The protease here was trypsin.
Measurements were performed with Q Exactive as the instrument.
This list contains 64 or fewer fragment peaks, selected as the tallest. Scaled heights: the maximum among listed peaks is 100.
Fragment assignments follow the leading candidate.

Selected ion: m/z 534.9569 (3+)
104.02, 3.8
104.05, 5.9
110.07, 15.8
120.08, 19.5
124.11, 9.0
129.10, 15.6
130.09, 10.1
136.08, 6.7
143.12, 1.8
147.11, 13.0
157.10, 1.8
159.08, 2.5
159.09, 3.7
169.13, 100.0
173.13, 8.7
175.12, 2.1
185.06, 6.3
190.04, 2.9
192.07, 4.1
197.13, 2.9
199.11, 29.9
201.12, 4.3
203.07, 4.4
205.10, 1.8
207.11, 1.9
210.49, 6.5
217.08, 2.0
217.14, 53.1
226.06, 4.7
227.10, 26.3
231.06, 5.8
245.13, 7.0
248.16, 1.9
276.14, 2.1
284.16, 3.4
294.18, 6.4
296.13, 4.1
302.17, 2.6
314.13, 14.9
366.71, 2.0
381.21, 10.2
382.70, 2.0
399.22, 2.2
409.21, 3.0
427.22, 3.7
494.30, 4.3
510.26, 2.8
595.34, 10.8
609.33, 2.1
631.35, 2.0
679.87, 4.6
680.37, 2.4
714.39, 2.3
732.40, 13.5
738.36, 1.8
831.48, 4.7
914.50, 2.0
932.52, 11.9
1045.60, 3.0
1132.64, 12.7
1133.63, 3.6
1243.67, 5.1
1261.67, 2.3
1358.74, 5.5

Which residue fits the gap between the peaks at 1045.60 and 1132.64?
gap=87.04; residue=serine (S); residue mass=87.03

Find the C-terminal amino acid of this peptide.
It is lysine (K).

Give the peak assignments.
147.11 = y1 +K, 294.18 = y2 +F, 381.21 = y3 +S, 494.30 = y4 +L, 595.34 = y5 +T, 732.40 = y6 +H, 366.71 = y6^2, 831.48 = y7 +V, 932.52 = y8 +T, 1045.60 = y9 +L, 1132.64 = y10 +S, 1261.67 = y11 +E, 631.35 = y11^2, 1358.74 = y12 +P, 679.87 = y12^2, 245.13 = b2 +LM, 129.10 = y1-H2O, 130.09 = y1-NH3, 714.39 = y6-H2O, 914.50 = y8-H2O, 1243.67 = y11-H2O, 217.14 = a2, 173.13 = int. SL-CO, 199.11 = int. PE-CO, 201.12 = int. SL, 217.08 = int. ES, 227.10 = int. PE, 284.16 = int. SLT-H2O, 296.13 = int. PES-H2O, 302.17 = int. SLT, 314.13 = int. PES, 427.22 = int. PESL, 104.05 = Imm-M, 110.07 = Imm-H, 120.08 = Imm-F

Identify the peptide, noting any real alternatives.
LMPESLTVHTLSFK
Posterior probability: 99%
Lower-ranked matches: n/a

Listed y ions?
y1, y2, y3, y4, y5, y6, y7, y8, y9, y10, y11 and y12.

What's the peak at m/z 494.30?
m/z 494.30 is identified as y4, representing the last 4 residues (LSFK), charge 1+.

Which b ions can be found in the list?
b2.